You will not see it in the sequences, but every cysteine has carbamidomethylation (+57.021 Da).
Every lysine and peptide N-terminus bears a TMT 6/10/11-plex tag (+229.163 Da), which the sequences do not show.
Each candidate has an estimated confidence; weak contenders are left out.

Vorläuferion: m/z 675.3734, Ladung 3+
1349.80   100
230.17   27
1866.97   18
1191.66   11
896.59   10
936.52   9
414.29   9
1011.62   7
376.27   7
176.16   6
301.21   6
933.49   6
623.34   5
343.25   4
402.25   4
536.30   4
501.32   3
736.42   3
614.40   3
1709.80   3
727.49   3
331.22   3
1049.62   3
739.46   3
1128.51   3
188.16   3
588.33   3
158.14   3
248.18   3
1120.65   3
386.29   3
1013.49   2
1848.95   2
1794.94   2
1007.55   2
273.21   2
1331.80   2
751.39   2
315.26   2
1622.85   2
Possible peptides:
#1 TAWYFDDKYK - 90%
Calculated mass: 2023.1023 Da
Mass error: -2.0 ppm
Matched intensity: 23%
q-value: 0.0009
Measured neutral mass: 2023.098 Da
Order taken from the database: F5-D6, K8-Y9
Assignments:
ion	m/z
whole tag	230.17
b1	331.22
y1	376.27
b2	402.25
b3	588.33
b4	751.39
y3	896.59
y4	1011.62
b6	1013.49
b7	1128.51
y8	1622.85

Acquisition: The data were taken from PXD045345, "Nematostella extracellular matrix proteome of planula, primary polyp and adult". The sample under study is from Nematostella vectensis. Digestion protease: trypsin. Instrument of acquisition: Q Exactive.